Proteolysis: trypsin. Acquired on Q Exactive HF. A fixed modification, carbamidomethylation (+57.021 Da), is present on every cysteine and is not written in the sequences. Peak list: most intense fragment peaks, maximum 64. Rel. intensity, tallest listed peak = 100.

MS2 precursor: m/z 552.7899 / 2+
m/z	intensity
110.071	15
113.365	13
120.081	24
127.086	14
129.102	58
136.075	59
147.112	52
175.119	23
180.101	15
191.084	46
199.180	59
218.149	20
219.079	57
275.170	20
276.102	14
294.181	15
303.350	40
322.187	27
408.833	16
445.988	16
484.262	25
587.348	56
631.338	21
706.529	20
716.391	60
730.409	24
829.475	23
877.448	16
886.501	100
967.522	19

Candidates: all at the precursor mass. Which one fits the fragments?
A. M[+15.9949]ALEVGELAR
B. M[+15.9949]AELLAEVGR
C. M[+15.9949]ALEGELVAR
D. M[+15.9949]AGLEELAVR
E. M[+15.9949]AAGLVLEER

D, that is, M[+15.9949]AGLEELAVR.

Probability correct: 99%
Annotated peaks:
886.501 y8
716.391 y6
219.079 b2
587.348 y5
191.084 a2
175.119 y1
829.475 y7
294.181 y5²⁺
276.102 b3